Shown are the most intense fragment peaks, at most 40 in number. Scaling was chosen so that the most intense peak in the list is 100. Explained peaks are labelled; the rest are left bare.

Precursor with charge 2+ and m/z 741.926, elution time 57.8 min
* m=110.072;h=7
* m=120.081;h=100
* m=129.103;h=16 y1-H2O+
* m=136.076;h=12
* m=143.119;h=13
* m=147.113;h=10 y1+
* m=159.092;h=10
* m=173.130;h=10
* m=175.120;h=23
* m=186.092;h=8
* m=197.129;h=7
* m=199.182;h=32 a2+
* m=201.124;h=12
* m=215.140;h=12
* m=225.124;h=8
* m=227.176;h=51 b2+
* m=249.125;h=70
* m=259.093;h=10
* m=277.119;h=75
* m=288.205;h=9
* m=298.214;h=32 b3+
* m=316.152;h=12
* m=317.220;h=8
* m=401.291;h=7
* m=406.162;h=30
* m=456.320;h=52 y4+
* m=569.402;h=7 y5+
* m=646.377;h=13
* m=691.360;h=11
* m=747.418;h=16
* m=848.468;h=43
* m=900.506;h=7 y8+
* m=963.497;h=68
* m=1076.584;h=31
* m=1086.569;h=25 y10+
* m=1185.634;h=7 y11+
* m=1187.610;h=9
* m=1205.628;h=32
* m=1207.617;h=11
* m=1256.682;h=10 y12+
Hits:
- ILAVGETDDIPLVK (leaning)
- LLAVGETDDIPLVK (doubtful)
Leucine and isoleucine cannot be told apart here.
Precursor neutral mass: 1481.837 Da
Likely also present: FEELDTTNMLLR/2 at m/z 741.37, with 175.12 [y1+]; 277.12 [b2+]; 288.21 [y2+]; 401.29 [y3+]; 406.16 [b3+]; 646.38 [y5+]; 747.42 [y6+]; 848.47 [y7+]; 963.50 [y8+]; 1076.58 [y9+]; 1205.63 [y10+]

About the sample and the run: Digestion of the proteins employed trypsin. Acquired with HCD fragmentation.